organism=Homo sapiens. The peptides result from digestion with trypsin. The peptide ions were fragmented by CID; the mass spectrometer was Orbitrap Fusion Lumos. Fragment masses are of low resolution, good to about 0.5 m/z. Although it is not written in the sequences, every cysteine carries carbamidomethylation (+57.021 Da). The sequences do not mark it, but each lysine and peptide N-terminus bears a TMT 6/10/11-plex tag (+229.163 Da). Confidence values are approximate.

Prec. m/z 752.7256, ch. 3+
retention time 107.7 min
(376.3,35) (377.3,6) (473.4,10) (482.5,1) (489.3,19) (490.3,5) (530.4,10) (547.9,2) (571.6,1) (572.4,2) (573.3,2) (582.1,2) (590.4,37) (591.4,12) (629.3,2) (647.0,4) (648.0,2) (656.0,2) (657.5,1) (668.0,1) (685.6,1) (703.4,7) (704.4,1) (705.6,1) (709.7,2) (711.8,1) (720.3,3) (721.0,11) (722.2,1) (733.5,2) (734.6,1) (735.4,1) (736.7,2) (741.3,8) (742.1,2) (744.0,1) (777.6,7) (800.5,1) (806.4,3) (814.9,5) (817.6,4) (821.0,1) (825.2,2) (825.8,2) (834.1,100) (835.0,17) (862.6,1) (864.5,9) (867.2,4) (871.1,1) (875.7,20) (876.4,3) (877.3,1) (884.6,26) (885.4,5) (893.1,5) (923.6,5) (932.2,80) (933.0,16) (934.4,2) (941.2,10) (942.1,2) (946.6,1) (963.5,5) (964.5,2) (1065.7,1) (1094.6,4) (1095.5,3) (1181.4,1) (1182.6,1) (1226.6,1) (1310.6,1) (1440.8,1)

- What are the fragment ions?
  376.3  y1
377.3  y1 isotope
489.3  y2
490.3  y2 isotope
547.9  b7^2
572.4  y3-18
590.4  y3
647.0  b9-18^2
703.4  y4
704.4  y4 isotope
720.3  b10^2
777.6  b11^2
806.4  a5
817.6  y5
834.1  b12^2
875.7  y13-18^2 or b13-18^2
884.6  y13^2 or b13^2
932.2  b14-18^2
941.2  b14^2 or y14-18^2
963.5  b6
964.5  b6 isotope
1094.6  b7
1095.5  b7 isotope
1310.6  b9

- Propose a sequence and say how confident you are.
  {"QMPFTEMSEENITIK": "confident, 99%"}

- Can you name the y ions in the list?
  y1, y2, y3, y4 and y5.

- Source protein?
  DNA mismatch repair protein Msh2 (MSH2, P43246), residues 893 to 907.